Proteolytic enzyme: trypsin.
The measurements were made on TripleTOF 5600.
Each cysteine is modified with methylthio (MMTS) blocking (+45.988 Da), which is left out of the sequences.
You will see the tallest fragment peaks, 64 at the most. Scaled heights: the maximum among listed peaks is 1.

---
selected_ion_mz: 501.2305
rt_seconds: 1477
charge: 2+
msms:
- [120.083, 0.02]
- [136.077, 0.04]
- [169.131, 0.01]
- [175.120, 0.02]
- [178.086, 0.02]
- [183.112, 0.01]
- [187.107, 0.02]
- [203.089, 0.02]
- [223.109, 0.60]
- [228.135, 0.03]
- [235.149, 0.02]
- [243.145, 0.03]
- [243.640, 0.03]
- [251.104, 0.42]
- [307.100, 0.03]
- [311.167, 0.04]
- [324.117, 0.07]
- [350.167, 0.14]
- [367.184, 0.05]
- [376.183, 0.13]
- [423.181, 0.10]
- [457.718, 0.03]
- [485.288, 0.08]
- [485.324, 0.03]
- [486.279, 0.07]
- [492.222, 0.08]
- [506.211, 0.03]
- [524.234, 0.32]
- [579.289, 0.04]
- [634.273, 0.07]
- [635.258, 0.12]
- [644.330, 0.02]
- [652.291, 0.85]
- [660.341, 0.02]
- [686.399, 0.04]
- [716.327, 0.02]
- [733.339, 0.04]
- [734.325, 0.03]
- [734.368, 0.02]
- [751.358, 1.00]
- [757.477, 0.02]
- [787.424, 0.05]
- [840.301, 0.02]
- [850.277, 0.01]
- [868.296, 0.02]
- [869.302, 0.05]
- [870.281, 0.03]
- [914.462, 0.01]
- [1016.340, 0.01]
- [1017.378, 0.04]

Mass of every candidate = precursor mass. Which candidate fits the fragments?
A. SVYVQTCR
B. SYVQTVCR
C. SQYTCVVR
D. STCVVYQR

Candidate B, SYVQTVCR.

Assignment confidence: 0.99
Ion assignments: imm. Y (136.077), y1+ (175.120), a2+ (223.109), internal VQ (228.135), b2+ (251.104), y2-NH3+ (307.100), y2+ (324.117), b3+ (350.167), y6-H2O++ (367.184), y6++ (376.183), y3+ (423.181), y7++ (457.718), precursor-H2O++ (492.222), y4-H2O+ (506.211), y4+ (524.234), b5+ (579.289), y5-H2O+ (634.273), y5-NH3+ (635.258), y5+ (652.291), b6-H2O+ (660.341), y6-H2O+ (733.339), y6-NH3+ (734.325), y6+ (751.358)